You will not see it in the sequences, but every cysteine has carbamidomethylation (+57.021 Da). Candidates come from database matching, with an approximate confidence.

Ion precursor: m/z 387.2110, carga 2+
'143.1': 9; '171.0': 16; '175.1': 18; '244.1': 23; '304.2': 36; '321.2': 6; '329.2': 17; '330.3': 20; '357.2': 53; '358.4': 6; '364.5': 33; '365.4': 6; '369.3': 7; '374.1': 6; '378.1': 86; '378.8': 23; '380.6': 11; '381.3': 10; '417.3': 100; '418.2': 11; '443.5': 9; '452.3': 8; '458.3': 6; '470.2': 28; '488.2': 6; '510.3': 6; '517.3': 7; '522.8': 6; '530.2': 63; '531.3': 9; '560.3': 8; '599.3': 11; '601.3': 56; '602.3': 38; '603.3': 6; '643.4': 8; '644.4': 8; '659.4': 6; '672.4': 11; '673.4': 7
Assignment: GGEILER
Reliability: very strong
Other contenders: none found
Mods: none; Elemental formula: C32H56N10O12; Theoretical neutral mass: 772.4079 Da; Explained intensity: 60%; Backbone bonds with an ion: 5 of 6; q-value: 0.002; Measured neutral mass: 772.407 Da; Order not fixed by the main ion series: none
Fragment assignments:
175.1  y1
244.1  b3
304.2  y2
321.2  y5-18(2+)
330.3  y5(2+)
357.2  b4
358.4  b4 isotope
378.1  parent-18(2+)
417.3  y3
418.2  y3 isotope
452.3  b5-18
470.2  b5
530.2  y4
531.3  y4 isotope
599.3  b6
659.4  y5

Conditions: Organism: Magallana gigas. Sample conditions: material: gill mitochondria; extract: phosphoprotein-enriched mitochondrial proteins. The digest was prepared with trypsin. Fragmentation by CID. Fragment m/z values are accurate only to about 0.5.